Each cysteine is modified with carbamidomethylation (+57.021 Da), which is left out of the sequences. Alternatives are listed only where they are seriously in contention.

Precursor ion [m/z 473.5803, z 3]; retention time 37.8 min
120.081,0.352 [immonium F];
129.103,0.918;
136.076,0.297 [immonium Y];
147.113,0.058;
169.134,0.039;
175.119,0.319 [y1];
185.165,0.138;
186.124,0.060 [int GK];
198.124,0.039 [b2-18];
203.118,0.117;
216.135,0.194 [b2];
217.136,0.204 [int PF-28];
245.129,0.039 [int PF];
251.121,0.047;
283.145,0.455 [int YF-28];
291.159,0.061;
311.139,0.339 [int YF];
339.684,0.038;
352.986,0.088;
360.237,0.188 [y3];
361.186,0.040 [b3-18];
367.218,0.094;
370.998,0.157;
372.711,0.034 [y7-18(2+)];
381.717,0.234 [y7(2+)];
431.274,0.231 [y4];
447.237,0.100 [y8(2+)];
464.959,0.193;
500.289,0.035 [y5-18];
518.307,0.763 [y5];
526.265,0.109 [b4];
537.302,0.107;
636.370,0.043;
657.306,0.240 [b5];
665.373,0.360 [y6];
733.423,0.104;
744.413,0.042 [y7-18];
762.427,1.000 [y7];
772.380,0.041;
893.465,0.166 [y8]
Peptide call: SKYFMPFSAGKR, 98%
Modified residues: none
Chemical formula: C66H99N17O16S
Mass error: +1.0 ppm
Matched intensity: 72%
Bond coverage: 8 of 11
Protein: Cytochrome P450 2C9 (CYP2C9, P11712)
Residues: 422-433
Order taken from the database: S1-K2, Y3-F4, G10-K11

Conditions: The sample is from Homo sapiens. Proteolysis: trypsin. The data were collected using HCD fragmentation.